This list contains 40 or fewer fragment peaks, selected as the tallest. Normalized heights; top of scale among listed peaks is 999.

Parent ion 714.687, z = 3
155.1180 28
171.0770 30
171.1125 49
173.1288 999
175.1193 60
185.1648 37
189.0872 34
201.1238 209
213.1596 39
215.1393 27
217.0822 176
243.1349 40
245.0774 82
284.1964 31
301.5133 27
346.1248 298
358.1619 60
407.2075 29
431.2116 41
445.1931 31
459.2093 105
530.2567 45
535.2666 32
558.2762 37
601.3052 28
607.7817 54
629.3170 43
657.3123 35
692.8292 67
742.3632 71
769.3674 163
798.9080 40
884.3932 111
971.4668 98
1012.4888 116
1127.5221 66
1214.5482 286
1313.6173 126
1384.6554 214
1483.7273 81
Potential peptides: {"TVTDEIVAVSDKDSFQMTR": "confident"}
Modifications: none
Chemical formula: C90H148N24O34S
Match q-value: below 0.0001
Residues whose order the peaks leave open: T1-V2, T3-E5, S14-F15, M17-T18
Labelled peaks:
  171.11 int. VA
  173.13 a2
  175.12 y1
  185.16 int. IV-CO
  189.09 int. TD-CO
  201.12 b2
  213.16 int. IV
  215.14 int. EI-CO
  217.08 int. TD
  243.13 int. EI
  245.08 int. DE
  284.20 int. IVA
  346.12 int. TDE
  358.16 int. DEI
  407.21 y3
  445.19 int. VTDE
  459.21 int. TDEI
  535.27 y4
  607.78 y10 2+
  657.31 y11 2+
  692.83 y12 2+
  742.36 y13 2+
  769.37 y6
  798.91 y14 2+
  884.39 y7
  971.47 y17 2+
  1012.49 y8
  1127.52 y9
  1214.55 y10
  1313.62 y11
  1384.66 y12
  1483.73 y13

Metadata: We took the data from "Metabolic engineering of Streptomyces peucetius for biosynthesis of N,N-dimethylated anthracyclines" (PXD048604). The origin of the sample is Streptomyces peucetius subsp. caesius. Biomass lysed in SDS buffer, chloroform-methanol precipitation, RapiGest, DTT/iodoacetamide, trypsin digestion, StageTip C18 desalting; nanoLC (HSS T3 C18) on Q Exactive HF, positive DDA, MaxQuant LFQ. The proteins were cleaved with trypsin. How were the spectra acquired? On Q Exactive HF, using HCD.